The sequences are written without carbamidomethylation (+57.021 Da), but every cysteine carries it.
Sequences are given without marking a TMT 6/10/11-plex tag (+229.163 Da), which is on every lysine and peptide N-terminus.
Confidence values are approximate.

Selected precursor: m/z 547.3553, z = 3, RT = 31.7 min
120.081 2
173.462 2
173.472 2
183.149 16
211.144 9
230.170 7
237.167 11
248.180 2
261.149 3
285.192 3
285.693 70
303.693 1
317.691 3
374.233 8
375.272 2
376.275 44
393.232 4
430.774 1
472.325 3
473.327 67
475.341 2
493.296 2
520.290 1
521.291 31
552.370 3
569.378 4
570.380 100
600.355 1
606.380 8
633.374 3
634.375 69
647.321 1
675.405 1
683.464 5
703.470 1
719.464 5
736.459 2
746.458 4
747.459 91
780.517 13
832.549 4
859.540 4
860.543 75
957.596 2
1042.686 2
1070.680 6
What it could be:
* YQILLPLPPK [99%]
Modifications: only the fixed ones; Theoretical neutral mass: 1639.0478 Da; Error: -2.3 ppm; Explained intensity: 92%; Backbone bonds with an ion: 9 of 9; Protein: 26S proteasome regulatory subunit 7 homolog (CTHT_0054470, G0SBR1); Location: 149-158; Observed mass: 1639.044 Da; Residues whose order the peaks leave open: none
Fragment assignments:
120.081 2 unassigned
173.462 2 unassigned
173.472 2 unassigned
183.149 16 int. LP-CO
211.144 9 int. LP
230.170 7 tag ion
237.167 11 y2²⁺
248.180 2 unassigned
261.149 3 unassigned
285.192 3 unassigned
285.693 70 y3²⁺
303.693 1 unassigned
317.691 3 unassigned
374.233 8 unassigned
375.272 2 unassigned
376.275 44 y1
393.232 4 b1
430.774 1 unassigned
472.325 3 unassigned
473.327 67 y2
475.341 2 unassigned
493.296 2 a2
520.290 1 unassigned
521.291 31 b2
552.370 3 y3-H2O
569.378 4 unassigned
570.380 100 y3
600.355 1 unassigned
606.380 8 a3
633.374 3 unassigned
634.375 69 b3
647.321 1 unassigned
675.405 1 unassigned
683.464 5 y4
703.470 1 unassigned
719.464 5 a4
736.459 2 unassigned
746.458 4 unassigned
747.459 91 b4
780.517 13 y5
832.549 4 a5
859.540 4 unassigned
860.543 75 b5
957.596 2 b6
1042.686 2 a7
1070.680 6 b7

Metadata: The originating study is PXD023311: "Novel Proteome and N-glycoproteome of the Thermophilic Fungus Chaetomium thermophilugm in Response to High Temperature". Sample: Thermochaetoides thermophila. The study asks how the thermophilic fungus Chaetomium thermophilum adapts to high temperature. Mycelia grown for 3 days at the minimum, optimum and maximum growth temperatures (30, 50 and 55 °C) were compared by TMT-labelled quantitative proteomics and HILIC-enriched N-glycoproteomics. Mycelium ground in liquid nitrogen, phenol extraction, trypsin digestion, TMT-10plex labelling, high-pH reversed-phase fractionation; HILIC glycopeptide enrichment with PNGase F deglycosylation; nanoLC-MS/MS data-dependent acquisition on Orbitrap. Sample conditions: strain: CGMCC 3.17990; material: mycelium; medium: CCM medium; time: 3 days growth; temperature: 30, 50 and 55 °C mixed in one TMT set; fraction: 18. Proteins were cut into peptides with trypsin. Fragmentation was carried out by HCD, with Q Exactive Plus as the instrument.